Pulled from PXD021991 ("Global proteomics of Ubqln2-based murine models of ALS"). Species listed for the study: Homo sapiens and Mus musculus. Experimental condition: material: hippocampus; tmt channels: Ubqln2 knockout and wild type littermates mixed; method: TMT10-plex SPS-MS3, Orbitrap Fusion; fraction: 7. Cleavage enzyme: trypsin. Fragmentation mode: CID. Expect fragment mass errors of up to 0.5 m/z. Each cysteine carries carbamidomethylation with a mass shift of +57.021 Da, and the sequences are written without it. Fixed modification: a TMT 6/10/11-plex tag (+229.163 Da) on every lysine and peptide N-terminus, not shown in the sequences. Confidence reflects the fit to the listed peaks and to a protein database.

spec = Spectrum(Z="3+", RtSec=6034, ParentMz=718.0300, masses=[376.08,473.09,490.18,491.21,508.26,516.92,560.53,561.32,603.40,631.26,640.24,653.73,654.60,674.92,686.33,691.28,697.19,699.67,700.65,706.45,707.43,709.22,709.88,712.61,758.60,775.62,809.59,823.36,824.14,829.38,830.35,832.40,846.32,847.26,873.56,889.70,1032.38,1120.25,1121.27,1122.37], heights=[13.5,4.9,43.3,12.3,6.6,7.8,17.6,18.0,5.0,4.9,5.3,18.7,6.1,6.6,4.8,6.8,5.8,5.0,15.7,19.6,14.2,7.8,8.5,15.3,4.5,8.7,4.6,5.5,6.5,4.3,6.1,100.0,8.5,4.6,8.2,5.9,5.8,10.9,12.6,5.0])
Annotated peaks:
mz,ion
376.08,y1+ +K
490.18,y2+ +N
603.40,y3+ +L
846.32,y5+ +EN
1032.38,y6+ +W
1120.25,b8+
560.53,b8++
653.73,b9++ +W
775.62,b11++ +EN
473.09,y2-NH3+
829.38,y5-NH3+
709.22,b10-H2O++
491.21,y2+ isotope
847.26,y5+ isotope
Proposed peptide: SIDEM[Oxidation]NNAWENLNK - very likely, 90%
Modified residues: oxidation on M5
Theoretical neutral mass: 2151.0672 Da
Bonds covered: 5 of 13
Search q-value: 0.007